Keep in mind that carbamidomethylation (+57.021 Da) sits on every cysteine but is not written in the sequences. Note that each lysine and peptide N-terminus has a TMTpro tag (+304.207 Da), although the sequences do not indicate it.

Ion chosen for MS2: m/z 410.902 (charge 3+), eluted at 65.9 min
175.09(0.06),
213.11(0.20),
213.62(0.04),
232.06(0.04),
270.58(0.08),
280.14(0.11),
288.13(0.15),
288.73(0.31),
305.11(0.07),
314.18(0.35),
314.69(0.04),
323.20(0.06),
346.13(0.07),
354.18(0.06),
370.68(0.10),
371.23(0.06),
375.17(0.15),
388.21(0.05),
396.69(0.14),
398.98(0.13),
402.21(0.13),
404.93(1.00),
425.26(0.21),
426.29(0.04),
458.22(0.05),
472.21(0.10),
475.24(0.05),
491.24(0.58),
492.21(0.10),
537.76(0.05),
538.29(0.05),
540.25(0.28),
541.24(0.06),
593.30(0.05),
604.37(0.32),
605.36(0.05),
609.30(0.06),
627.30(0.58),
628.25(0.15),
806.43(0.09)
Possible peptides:
1. WLSDHLR [99%]
Formula: C50[13C]7H88N14[15N]2O14
Theoretical neutral mass: 1229.6841 Da
Share of listed intensity explained: 74%
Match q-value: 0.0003
Protein match: Putative esterase (KY5_7363, A0A291QL08)
Position in protein: 319-325
Observed mass: 1229.684 Da
Peak labels: y1 = 175.09; y2 = 288.13; y3 = 425.26; y3++ = 213.11; y4 = 540.25; y4++ = 270.58; y5 = 627.30; y5++ = 314.18; y6++ = 370.68; b1 = 491.24; b2 = 604.37; b4 = 806.43; b5++ = 472.21; y5-H2O = 609.30; y5-H2O++ = 305.11; prec-H2O+++ = 404.93; y3 isotope = 426.29; b1 isotope = 492.21; y4 isotope = 541.24; b2 isotope = 605.36; y5 isotope = 628.25

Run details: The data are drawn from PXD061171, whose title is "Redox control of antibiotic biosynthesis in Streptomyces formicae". Species: Streptomyces formicae. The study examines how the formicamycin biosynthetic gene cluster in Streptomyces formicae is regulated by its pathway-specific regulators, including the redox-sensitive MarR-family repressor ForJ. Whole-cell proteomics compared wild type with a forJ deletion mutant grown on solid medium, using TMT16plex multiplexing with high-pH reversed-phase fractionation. The sample was digested using trypsin. Instrument: Orbitrap Eclipse; fragmentation: CID. Fragment m/z values are accurate only to about 0.5.